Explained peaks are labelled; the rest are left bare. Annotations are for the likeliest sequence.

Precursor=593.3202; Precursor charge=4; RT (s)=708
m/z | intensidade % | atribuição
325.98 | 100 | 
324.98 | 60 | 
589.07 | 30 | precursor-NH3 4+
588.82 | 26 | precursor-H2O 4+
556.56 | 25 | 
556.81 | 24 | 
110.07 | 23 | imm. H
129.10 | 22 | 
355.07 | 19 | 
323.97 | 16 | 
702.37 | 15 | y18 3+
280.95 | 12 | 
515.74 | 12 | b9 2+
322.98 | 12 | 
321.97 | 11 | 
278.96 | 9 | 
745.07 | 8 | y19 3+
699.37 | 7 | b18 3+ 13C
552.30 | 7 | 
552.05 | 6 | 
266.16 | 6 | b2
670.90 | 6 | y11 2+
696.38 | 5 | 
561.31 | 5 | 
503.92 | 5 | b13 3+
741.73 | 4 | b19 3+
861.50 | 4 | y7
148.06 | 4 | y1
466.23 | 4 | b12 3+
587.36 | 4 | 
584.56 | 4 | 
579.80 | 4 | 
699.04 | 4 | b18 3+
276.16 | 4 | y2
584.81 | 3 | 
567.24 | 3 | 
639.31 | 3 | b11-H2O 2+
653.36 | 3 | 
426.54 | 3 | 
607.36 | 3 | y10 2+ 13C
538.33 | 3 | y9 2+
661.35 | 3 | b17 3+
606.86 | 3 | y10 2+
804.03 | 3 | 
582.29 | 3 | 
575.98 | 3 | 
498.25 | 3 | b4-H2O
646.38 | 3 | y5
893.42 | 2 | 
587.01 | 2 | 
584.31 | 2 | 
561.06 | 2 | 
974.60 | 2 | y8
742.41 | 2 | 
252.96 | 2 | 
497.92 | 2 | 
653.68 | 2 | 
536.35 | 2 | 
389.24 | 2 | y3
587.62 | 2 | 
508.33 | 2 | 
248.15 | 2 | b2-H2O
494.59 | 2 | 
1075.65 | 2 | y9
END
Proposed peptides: {"HKYSGREGDKHTLSKKELKE": "99%"}
PTMs: none | Cleavages seen: 11 of 19 | Taxon: Homo sapiens | Precursor neutral mass: 2369.252 Da

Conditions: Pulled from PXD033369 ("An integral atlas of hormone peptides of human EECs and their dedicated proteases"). The sample comes from Homo sapiens. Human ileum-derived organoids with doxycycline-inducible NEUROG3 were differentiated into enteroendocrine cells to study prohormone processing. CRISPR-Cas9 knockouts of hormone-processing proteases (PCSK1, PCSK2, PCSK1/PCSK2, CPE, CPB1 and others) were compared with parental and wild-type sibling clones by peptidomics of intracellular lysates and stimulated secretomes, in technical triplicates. Protease treatment was omitted before the peptides were measured. The instrument used was Orbitrap Exploris 480.